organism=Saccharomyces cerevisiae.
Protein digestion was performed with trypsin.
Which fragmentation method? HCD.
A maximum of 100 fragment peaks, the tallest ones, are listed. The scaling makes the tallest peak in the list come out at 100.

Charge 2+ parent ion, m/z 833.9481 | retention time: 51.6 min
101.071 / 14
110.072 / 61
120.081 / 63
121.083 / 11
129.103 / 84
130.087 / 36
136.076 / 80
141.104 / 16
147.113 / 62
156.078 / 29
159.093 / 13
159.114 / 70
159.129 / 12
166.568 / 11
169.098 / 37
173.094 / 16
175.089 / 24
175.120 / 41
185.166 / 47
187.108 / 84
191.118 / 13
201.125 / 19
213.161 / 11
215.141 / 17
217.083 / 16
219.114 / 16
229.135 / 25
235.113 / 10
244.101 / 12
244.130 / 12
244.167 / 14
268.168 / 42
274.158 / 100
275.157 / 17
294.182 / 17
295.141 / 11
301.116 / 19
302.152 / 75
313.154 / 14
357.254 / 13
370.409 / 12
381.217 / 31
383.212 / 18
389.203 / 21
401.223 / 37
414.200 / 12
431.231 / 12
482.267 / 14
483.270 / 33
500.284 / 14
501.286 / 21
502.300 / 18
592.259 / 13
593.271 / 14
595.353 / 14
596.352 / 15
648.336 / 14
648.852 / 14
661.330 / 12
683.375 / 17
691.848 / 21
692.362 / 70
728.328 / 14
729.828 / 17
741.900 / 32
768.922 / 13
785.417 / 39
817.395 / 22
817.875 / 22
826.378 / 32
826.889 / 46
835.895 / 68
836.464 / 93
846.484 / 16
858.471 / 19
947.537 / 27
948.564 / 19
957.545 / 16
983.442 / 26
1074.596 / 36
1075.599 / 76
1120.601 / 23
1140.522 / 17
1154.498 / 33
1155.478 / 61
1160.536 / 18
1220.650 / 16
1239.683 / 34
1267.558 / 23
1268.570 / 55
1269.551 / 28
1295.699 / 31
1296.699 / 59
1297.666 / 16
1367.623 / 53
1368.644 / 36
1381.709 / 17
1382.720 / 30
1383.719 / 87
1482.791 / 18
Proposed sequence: VSVSGYGATHLLTSFK 99%
Modifications: none; Chemical formula: C76H119N19O23; Source protein: RNA-binding protein RMD9, mitochondrial (RMD9, P53140); Position in protein: 207-222; Organism: Saccharomyces cerevisiae; Residues the ladder does not order: V1-S2, S4-Y6, G7-L11
Identified fragments:
129.103: y1-H2O
187.108: b2
136.076: immonium Y
159.114: a2
120.081: immonium F
147.113: y1
110.072: immonium H
268.168: b3-H2O
169.098: b2-H2O
130.087: y1-NH3
1074.596: y10
381.217: y3
294.182: y2
1381.709: y13
1220.650: y11-NH3
595.353: y5
482.267: y4
500.284: y9-H2O++
244.130: internal VSG
121.083: immonium F isotope